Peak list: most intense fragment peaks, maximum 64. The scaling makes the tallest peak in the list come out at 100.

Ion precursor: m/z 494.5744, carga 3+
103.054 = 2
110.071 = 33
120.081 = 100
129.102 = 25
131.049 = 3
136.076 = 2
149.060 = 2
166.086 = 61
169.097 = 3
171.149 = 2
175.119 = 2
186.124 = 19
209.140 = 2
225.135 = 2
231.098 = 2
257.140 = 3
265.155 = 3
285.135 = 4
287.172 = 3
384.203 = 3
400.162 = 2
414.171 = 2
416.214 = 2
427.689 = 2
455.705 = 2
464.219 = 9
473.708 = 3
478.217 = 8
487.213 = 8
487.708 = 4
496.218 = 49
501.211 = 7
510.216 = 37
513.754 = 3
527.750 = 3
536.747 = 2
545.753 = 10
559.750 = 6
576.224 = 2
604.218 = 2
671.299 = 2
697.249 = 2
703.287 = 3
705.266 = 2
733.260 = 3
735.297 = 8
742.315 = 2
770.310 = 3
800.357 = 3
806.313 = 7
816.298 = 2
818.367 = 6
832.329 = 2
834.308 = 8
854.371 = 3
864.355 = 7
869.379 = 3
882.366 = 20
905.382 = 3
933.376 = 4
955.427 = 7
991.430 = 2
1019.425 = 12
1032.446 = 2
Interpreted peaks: 166.086 y1 +F; 265.155 y2 +V; 186.124 b2 +GK; 287.172 b3 +T; 416.214 b4 +E; 735.297 b7 +GM(ox)D; 882.366 b8 +F; 1019.425 b9 +H; 510.216 b9++; 559.750 b10++ +V; 169.097 b2-NH3; 671.299 b7-CH4SO; 818.367 b8-CH4SO; 864.355 b8-H2O; 955.427 b9-CH4SO; 501.211 b9-H2O++; 854.371 a8; 991.430 a9; 231.098 internal TE; 257.140 internal FH-CO; 285.135 internal FH; 384.203 internal FHV; 400.162 internal DFH; 110.071 Imm-H; 120.081 Imm-F
Top candidate: GKTEGM(ox)DFHVVVF
Est. probability: 0.99
Mods: oxidation on M6
Elemental formula: C67H100N16O20S
Theoretical neutral mass: 1480.7021 Da
Bond coverage: 9 of 12
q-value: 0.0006
Precursor neutral mass: 1480.701 Da

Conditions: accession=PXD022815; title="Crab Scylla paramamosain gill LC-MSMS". Origin (species): Scylla paramamosain. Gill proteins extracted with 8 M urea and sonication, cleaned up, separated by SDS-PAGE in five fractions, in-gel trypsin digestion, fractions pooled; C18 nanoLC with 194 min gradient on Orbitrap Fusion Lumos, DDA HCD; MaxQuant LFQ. Cleavage enzyme: trypsin. Mass spectrometer: Orbitrap Fusion Lumos. Fragmentation method: HCD.